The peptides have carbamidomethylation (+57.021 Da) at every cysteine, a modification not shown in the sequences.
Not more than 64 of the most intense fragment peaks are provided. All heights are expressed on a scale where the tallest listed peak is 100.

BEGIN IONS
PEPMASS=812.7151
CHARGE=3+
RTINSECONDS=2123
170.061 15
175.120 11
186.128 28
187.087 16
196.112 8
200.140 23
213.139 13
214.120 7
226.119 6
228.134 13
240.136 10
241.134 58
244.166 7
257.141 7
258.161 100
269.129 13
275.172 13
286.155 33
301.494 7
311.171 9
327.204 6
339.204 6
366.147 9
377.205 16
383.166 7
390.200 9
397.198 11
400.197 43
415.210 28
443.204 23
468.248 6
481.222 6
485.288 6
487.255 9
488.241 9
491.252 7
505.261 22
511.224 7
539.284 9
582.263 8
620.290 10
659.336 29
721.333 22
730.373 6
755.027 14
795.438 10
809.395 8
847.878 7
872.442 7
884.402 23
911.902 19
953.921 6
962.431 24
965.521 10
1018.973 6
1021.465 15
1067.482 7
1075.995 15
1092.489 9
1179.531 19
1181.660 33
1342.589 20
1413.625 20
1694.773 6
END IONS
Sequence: WVNLTGASGHAYSAHYTDQTEK (0.99)
Modifications: none | Calculated monoisotopic mass: 2435.1142 Da | Mass error: +3.8 ppm | Backbone bonds with an ion: 15 of 21 | Observed mass: 2435.123 Da
Explained peaks: [(200.140, "internal NL-28"), (214.120, "internal VN"), (228.134, "internal NL"), (258.161, "a(2)"), (286.155, "b(2)"), (327.204, "internal VNL"), (377.205, "y(3)"), (383.166, "b(3)-17"), (400.197, "b(3)"), (487.255, "y(4)-18"), (488.241, "y(4)-17"), (505.261, "y(4)"), (511.224, "y(8)^2"), (620.290, "y(5)"), (721.333, "y(6)"), (847.878, "y(15)^2"), (884.402, "y(7)"), (911.902, "y(17)^2"), (953.921, "y(18)-17^2"), (962.431, "y(18)^2"), (1018.973, "y(19)^2"), (1021.465, "y(8)"), (1067.482, "y(20)-17^2"), (1075.995, "y(20)^2"), (1092.489, "y(9)"), (1179.531, "y(10)"), (1342.589, "y(11)"), (1413.625, "y(12)"), (1694.773, "y(15)")]

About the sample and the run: In terms of species, the sample is from Streptomyces peucetius subsp. caesius. The digest was prepared with trypsin. Run on Q Exactive HF, fragmented with HCD.